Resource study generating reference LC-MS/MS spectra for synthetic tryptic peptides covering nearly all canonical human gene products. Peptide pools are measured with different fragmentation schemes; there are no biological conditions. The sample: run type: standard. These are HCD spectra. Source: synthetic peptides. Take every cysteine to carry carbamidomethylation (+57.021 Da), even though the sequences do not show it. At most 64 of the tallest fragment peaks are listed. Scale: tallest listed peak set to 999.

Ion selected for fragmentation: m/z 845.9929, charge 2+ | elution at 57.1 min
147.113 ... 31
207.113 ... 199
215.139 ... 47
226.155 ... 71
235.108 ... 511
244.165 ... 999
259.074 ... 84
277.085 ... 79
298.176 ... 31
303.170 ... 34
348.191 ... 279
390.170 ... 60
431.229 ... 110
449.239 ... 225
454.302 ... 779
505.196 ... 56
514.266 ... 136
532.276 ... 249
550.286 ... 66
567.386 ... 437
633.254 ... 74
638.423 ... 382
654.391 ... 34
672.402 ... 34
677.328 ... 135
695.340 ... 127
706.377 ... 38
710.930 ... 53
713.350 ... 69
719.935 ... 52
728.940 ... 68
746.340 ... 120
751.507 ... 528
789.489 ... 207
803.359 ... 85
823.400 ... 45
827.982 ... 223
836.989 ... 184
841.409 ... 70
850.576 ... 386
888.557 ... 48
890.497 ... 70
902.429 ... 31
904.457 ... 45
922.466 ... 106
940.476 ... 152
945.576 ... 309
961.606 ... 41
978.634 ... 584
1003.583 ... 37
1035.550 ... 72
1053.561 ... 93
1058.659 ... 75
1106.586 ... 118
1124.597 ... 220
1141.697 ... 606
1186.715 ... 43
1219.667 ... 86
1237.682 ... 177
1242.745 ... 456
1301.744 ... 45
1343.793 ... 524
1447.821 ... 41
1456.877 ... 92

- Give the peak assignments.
  147.113 y1
244.165 y2
454.302 y4
567.386 y5
638.423 y6
751.507 y7
850.576 y8
978.634 y9
1141.697 y10
1242.745 y11
1343.793 y12
672.402 y12^2+
1456.877 y13
728.940 y13^2+
235.108 b2
348.191 b3
449.239 b4
550.286 b5
713.350 b6
841.409 b7
940.476 b8
1053.561 b9
1124.597 b10
1237.682 b11
1447.821 b13
226.155 y2-H2O
961.606 y9-NH3
719.935 y13-H2O^2+
431.229 b4-H2O
532.276 b5-H2O
695.340 b6-H2O
823.400 b7-H2O
922.466 b8-H2O
1035.550 b9-H2O
1106.586 b10-H2O
1219.667 b11-H2O
207.113 a2
836.989 precursor-H2O^2+
215.139 int. LT

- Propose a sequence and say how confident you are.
  SFLTTYQVLALPIPK (confidence 0.99)